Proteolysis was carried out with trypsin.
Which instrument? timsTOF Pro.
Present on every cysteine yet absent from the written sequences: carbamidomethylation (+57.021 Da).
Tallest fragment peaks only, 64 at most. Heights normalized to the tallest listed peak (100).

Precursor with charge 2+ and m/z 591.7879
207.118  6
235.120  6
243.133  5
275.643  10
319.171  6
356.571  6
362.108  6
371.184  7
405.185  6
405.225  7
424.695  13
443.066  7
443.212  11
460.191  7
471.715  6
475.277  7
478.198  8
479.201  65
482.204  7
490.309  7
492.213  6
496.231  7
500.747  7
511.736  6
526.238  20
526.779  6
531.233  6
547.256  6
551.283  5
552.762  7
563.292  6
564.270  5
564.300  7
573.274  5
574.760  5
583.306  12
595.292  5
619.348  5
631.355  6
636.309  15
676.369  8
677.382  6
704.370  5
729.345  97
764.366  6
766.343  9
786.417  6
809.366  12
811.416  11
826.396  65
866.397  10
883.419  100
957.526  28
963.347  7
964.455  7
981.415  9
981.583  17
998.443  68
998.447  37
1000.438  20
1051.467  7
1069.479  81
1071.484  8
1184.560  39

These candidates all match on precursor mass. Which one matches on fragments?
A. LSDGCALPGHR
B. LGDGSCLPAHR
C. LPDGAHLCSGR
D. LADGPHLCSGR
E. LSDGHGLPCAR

Answer: D, LADGPHLCSGR. Per candidate, the matched b and y ions number 1 for A, 1 for B, 5 for C, 8 for D and 1 for E.

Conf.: almost certain
Identified fragments:
235.120 int PH
319.171 y3
405.185 y7-NH3++
405.225 int GPHL
479.201 y4
526.238 y10-H2O++
573.274 b6-H2O
704.370 b7
729.345 y6
809.366 y7-NH3
826.396 y7
866.397 y8-NH3
883.419 y8
981.415 y9-NH3
998.447 y9
1051.467 y10-H2O
1069.479 y10